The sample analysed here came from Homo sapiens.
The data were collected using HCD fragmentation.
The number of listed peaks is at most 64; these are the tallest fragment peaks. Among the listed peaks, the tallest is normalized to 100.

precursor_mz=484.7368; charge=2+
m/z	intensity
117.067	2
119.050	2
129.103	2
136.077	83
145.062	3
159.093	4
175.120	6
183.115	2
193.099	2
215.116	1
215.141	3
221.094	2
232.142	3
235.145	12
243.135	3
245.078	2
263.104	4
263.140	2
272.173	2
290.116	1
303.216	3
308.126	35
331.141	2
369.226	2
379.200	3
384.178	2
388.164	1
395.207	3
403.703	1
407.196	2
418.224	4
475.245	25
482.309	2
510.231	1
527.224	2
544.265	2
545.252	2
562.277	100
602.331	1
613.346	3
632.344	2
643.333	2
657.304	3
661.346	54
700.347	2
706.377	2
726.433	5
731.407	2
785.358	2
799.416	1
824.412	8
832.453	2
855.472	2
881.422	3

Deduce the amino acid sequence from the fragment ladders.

The precursor appears at m/z 484.7368 with charge 2+; its neutral mass is 967.459 Da.

y ions, from the C-terminus, starting at water plus a proton (19.018):
y1 175.120: +156.102 = R
y2 232.142: +57.022 = G
y3 418.224: +186.082 = W
y4 475.245: +57.021 = G
y5 562.277: +87.032 = S
y6 661.346: +99.069 = V
y7 824.412: +163.066 = Y
MH+ - last y ion: 144.05 = a gap, perhaps G + S

b series (read from the N-terminus; start 1.007, a proton):
b2 145.062: +144.055 = a gap, perhaps G + S
b3 308.126: +163.064 = Y
b4 407.196: +99.070 = V

These steps get as far as [144.055 Da]YVSGWGR, leaving the gaps open.

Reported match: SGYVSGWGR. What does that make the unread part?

- SG: calculated 144.053, observed 144.055
The peptide's calculated mass is 967.451 Da.

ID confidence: 0.99
Annotation:
y1	175.12
y2	232.14
y3	418.22
y4	475.25
y5	562.28
y6	661.35
y7	824.41
b2	145.06
b3	308.13
b4	407.20
y2-NH3	215.12
y5-H2O	544.27
y5-NH3	545.25
y6-H2O	643.33
y7-H2O++	403.70
b3-H2O	290.12
a2	117.07
a4	379.20
internal GY-CO	193.10
internal GY	221.09
internal YV-CO	235.15
internal YV	263.14
internal SGW	331.14
internal SGWG	388.16
imm Y	136.08
imm W	159.09